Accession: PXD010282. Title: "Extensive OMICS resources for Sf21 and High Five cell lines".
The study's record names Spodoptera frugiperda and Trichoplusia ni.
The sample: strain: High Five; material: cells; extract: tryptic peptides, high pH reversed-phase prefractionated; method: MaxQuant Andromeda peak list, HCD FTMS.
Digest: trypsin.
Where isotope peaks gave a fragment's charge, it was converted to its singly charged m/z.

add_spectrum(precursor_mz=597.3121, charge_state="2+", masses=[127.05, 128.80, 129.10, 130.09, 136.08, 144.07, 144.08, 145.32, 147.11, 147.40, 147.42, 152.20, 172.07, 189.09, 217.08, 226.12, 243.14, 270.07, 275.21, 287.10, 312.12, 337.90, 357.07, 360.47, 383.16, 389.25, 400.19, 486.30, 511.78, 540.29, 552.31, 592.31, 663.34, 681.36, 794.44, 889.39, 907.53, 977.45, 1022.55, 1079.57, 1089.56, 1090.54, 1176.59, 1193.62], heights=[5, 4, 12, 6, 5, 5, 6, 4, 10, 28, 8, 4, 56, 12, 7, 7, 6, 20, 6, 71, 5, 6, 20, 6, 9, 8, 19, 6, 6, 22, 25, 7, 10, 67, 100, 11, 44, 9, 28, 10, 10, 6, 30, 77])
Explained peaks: 147.11 [y1], 275.21 [y2], 389.25 [y3], 552.31 [y4], 681.36 [y5], 794.44 [y6], 907.53 [y7], 1022.55 [y8], 511.78 [y8 2+], 1079.57 [y9], 540.29 [y9 2+], 172.07 [b2], 287.10 [b3], 400.19 [b4], 129.10 [y1-H2O], 130.09 [y1-NH3], 663.34 [y5-H2O], 270.07 [b3-NH3], 383.16 [b4-NH3], 144.08 [a2], 1193.62 [parent], 243.14 [int NK], 136.08 [Imm-Y]
Match: NGDLLEYNKK
Estimated confidence: 99%
Also possible: none found
PTMs: none
Formula: C52H84N14O18
Mass error: +0.7 ppm
Share of listed intensity explained: 76%
Cleavages seen: 9 of 9
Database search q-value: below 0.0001
Order taken from the database: none